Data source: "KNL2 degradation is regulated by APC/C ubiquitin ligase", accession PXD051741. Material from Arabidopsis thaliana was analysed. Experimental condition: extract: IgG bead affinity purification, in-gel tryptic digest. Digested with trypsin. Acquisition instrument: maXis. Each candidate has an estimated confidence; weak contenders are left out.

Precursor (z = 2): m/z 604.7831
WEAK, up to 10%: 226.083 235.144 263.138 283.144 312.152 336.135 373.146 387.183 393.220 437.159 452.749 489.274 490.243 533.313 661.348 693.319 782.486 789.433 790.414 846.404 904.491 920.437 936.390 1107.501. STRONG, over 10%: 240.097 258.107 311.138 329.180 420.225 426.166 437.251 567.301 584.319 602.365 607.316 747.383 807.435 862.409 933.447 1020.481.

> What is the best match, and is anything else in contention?
TSSADYFYVR
Confidence in the match: high, 99%
Not ruled out: n/a

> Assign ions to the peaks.
235.144 [YV-CO internal], 258.107 [b3-H2O], 263.138 [YV internal], 283.144 [YF-CO internal], 311.138 [YF internal], 420.225 [y3-NH3], 426.166 [DYF internal], 437.251 [y3], 584.319 [y4], 747.383 [y5], 862.409 [y6], 933.447 [y7], 1020.481 [y8], 1107.501 [y9]

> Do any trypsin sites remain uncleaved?
It has none.

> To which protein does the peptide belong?
Varicose-related protein (VCR, Q9LTT9), residues 678 to 687 (shared; other genes: 3).